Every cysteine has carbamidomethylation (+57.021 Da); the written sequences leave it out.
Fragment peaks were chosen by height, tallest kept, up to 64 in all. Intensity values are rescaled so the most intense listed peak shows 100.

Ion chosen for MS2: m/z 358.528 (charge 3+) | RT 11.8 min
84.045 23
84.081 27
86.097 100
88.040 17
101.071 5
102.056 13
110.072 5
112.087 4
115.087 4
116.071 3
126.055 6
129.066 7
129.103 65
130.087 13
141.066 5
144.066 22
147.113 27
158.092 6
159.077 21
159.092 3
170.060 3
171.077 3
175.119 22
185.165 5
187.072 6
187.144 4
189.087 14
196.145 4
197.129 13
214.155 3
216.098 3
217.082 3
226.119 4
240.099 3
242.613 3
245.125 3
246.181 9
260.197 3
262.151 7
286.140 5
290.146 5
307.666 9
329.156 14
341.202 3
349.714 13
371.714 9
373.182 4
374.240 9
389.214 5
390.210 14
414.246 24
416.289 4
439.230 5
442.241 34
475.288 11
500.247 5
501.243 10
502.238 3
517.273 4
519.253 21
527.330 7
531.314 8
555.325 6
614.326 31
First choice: RDGLIEQSR
Match confidence: 0.99
Also possible: none found
Mods: none; Chemical formula: C43H76N16O16; Monoisotopic mass: 1072.5625 Da; Matched intensity: 50%; Cleavages seen: 6 of 8; Stretches of unproven order: R1-G3
Interpreted peaks:
175.119 → y1
262.151 → y2
390.210 → y3
519.253 → y4
329.156 → b3
442.241 → b4
555.325 → b5
158.092 → y1-NH3
245.125 → y2-NH3
373.182 → y3-NH3
501.243 → y4-H2O
614.326 → y5-H2O
307.666 → y5-H2O++
414.246 → a4
527.330 → a5
286.140 → internal DGL
84.045 → imm(E-H2O)
86.097 → imm(L/I)
88.040 → imm(D)
101.071 → imm(Q)
102.056 → imm(E)
112.087 → imm(R-NH3)

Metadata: The peptides come from proteins digested with trypsin. Note that fragmentation was by HCD.